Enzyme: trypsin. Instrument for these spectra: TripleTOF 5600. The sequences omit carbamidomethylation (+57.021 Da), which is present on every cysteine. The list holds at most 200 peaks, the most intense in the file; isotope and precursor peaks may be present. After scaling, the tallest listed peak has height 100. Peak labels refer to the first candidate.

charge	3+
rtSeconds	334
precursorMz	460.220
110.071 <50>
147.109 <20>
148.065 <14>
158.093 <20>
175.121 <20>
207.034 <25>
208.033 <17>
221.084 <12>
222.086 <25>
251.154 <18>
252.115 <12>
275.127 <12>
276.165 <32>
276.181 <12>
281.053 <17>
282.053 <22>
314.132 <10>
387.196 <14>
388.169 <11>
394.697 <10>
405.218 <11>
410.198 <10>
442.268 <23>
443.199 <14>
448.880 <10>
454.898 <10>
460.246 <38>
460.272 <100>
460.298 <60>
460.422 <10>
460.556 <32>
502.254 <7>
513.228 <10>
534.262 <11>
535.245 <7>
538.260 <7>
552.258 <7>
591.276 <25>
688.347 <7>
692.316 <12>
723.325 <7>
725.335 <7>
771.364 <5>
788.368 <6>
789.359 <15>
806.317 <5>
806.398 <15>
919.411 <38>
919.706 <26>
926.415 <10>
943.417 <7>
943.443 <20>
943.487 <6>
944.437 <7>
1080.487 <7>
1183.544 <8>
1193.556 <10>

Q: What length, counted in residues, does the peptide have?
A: 12 amino acid residues.

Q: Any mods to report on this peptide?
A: Modifications to report: none.

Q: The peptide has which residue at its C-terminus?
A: R (arginine).

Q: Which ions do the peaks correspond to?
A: 175.12 -> y1 | 276.17 -> y2 | 405.22 -> y3 | 534.26 -> y4 | 591.28 -> y5 | 692.32 -> y6 | 943.42 -> y8 | 1080.49 -> y9 | 1193.56 -> y10 | 788.37 -> b7 | 394.70 -> b7(2+) | 552.26 -> b10(2+) | 387.20 -> y3-H2O | 926.42 -> y8-NH3 | 771.36 -> b7-NH3 | 158.09 -> a2 | 502.25 -> LHHN internal | 110.07 -> imm H

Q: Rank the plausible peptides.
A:
- GQLHHNTGEETR, confident

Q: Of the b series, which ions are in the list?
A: b7 and b10.

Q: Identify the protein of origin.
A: Alkaline phosphatase, tissue-nonspecific isozyme (Alpl, P09242), residues 75 to 86; number of other genes with the same peptide: 1.

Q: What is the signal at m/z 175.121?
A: Assignment for m/z 175.121: y1, i.e. the last residue (R), charge 1+.